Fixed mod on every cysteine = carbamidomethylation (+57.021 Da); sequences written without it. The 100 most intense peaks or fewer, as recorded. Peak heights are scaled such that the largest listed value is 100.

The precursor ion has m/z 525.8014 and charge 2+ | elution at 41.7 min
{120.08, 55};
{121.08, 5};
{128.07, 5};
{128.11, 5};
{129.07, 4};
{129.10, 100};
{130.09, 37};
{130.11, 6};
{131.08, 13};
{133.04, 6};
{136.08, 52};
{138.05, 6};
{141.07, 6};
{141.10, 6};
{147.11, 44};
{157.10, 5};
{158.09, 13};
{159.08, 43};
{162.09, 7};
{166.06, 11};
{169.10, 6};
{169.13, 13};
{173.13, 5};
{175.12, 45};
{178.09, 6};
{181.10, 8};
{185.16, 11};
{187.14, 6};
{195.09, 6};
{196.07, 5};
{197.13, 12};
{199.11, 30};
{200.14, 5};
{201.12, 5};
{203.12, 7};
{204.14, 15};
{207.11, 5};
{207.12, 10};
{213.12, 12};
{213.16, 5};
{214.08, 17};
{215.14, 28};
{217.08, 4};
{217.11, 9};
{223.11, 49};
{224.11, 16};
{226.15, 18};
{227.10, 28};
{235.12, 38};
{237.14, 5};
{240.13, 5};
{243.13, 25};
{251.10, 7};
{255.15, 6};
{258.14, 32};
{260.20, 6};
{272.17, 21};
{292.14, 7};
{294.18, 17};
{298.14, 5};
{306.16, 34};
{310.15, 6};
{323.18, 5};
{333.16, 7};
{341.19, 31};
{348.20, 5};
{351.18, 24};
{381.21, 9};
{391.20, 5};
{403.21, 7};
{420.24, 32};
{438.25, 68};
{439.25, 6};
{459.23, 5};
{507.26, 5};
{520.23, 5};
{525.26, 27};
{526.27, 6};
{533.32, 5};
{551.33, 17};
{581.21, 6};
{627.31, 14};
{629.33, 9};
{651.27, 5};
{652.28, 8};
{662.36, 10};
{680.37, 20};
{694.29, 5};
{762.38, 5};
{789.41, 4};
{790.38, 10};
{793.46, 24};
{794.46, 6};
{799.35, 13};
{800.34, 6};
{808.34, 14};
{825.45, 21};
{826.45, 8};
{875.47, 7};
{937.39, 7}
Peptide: TGVLELPHGK
Posterior probability: 99%
PTMs: none; Formula: C47H79N13O14; Theoretical neutral mass: 1049.5869 Da; Error: +1.2 ppm; Intensity explained: 35%; Cleavages seen: 8 of 9; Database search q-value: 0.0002
Fragment assignments:
m/z 129.10: y1-H2O
m/z 130.09: y1-NH3
m/z 130.11: y1-H2O 13C
m/z 131.08: a2
m/z 141.07: b2-H2O
m/z 147.11: y1
m/z 159.08: b2
m/z 204.14: y2
m/z 240.13: b3-H2O
m/z 258.14: b3
m/z 292.14: PHG internal
m/z 323.18: y3-H2O
m/z 341.19: y3
m/z 348.20: LPH internal
m/z 420.24: y4-H2O
m/z 438.25: y4
m/z 439.25: y4 13C
m/z 551.33: y5
m/z 662.36: y6-H2O
m/z 680.37: y6
m/z 793.46: y7
m/z 794.46: y7 13C

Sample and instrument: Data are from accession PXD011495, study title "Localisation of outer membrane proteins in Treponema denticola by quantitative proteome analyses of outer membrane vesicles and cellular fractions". Source species: Treponema denticola ATCC 35405. Cleaved with trypsin. Run on Q Exactive.